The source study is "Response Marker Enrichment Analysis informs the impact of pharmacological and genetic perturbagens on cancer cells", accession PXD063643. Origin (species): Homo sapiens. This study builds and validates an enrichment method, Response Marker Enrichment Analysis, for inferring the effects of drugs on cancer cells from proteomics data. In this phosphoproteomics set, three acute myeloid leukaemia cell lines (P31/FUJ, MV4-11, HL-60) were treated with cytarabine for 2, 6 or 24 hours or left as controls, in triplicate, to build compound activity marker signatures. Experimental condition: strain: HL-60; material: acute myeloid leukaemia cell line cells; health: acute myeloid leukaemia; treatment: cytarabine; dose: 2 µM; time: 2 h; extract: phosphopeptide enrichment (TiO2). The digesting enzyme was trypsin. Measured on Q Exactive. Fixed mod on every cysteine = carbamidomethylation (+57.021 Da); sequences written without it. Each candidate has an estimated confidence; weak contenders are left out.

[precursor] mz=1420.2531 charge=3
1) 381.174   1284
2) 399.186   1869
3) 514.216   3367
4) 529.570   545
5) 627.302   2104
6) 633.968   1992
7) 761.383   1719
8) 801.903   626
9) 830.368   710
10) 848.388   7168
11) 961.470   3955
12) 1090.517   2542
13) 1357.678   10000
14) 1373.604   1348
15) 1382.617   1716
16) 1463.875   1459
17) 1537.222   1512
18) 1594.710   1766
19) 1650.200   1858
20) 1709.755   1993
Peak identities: y7 848.388 | y8 +L 961.470 | y9 +E 1090.517 | y12 +PGL 1357.678 | b4 399.186 | b5 +D 514.216 | b6 +I 627.302 | y7-H2O 830.368 | b4-H2O 381.174
Best hit: DPSVDITQDLVDES(ph)EEERFDDMSS(ph)PGLELPSCELSR as its M+2 isotope
Estimated confidence: 25%
Could also be: DPSVDITQDLVDESEEERFDDMS(ph)S(ph)PGLELPSCELSR as its M+2 isotope 10%; DPSVDIT(ph)QDLVDESEEERFDDMSS(ph)PGLELPSCELSR as its M+2 isotope 10%
Measured neutral mass: 4257.737 Da (M+2 peak)